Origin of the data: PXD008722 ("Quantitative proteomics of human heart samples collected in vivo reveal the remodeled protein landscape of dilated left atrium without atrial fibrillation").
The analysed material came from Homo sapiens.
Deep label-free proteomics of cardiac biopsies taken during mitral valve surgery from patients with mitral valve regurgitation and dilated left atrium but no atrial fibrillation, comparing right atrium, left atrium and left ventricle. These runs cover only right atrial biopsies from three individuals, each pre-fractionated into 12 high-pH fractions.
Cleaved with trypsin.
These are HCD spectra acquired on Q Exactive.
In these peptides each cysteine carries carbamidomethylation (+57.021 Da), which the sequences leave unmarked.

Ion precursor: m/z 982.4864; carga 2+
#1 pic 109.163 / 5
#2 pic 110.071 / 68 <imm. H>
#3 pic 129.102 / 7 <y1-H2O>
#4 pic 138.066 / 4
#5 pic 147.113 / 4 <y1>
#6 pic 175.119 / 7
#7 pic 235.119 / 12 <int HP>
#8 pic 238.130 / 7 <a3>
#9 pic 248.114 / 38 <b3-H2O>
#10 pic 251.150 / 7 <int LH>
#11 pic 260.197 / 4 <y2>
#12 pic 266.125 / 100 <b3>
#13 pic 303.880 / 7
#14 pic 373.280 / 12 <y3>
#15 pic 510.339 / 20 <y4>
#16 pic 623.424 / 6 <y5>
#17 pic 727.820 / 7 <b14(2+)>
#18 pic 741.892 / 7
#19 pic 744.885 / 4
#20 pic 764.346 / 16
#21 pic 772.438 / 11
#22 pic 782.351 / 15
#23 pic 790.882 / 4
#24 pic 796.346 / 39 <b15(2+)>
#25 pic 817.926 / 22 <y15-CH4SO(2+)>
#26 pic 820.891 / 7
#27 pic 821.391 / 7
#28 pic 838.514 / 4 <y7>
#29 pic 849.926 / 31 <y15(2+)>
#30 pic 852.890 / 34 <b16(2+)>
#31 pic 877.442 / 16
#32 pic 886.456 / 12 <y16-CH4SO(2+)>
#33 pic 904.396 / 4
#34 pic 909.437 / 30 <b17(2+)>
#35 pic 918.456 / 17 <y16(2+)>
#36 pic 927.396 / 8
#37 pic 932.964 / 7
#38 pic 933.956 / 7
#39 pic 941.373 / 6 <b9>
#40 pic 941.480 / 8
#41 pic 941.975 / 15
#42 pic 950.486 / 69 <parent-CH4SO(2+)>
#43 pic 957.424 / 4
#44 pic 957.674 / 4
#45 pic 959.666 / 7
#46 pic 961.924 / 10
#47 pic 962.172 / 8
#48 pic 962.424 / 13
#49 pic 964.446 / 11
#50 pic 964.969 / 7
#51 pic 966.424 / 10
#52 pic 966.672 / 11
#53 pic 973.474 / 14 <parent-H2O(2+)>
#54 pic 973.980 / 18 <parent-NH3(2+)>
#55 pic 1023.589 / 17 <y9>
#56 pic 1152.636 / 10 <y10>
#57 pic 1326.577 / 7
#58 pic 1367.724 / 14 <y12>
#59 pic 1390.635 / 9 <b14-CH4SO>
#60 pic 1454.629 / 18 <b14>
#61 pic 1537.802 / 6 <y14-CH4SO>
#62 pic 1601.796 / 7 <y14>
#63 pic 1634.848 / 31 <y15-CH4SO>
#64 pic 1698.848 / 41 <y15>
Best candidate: GAHPSM[Oxidation]SQEGQTNLHLLK
Estimated probability: 99%
Elemental formula: C82H134N26O28S; Calculated mass: 1962.9582 Da; Error: +0.0 ppm; Share of listed intensity explained: 75%; Bond coverage: 12 of 17; Protein: Isoform 6 of Titin (TTN, Q8WZ42-6); Residues: 4068-4085; Species: Homo sapiens; Neutral mass: 1962.958 Da; Residues the ladder does not order: G1-A2, S5-M6, S7-Q8, G10-Q11, T12-N13